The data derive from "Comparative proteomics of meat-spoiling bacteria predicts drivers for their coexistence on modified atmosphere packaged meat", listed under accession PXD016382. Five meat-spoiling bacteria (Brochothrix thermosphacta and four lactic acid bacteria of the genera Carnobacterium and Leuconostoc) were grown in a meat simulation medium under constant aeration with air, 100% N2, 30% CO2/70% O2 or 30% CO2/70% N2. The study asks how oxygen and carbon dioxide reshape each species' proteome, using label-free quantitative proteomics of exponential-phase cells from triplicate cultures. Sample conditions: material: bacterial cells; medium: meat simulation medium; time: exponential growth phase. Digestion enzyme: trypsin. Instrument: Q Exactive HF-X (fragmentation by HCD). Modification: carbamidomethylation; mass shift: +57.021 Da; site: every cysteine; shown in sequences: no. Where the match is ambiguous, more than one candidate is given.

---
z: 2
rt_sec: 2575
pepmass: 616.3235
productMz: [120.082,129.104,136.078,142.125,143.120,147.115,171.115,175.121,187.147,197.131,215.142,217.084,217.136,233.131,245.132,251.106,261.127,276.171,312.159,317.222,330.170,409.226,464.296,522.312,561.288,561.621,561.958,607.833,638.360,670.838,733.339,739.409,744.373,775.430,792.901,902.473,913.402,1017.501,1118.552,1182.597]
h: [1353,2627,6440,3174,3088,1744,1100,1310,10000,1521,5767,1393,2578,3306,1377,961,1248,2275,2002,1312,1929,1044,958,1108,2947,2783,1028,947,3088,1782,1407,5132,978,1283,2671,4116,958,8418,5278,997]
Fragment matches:
ion	m/z
a2+	187.147
y9+	1017.501
Imm-Y	136.078
b2+	215.142
y10+	1118.552
y7+	739.409
y8+	902.473
internal AV-CO	143.120
y6+	638.360
y1-H2O+	129.104
b3-H2O+	312.159
b3+	330.170
y1+	147.115
b2-H2O+	197.131
internal TD	217.084
Imm-F	120.082
y3+	317.222
internal AV	171.115
y4+	464.296
Best candidate: ITDYTSSFAVK - very strong, 99%
Monoisotopic mass: 1230.6132 Da
Share of listed intensity explained: 65%
Backbone bonds with an ion: 8 of 10
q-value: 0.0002
Taxon: Carnobacterium maltaromaticum
Observed mass: 1230.632 Da
Order taken from the database: A9-V10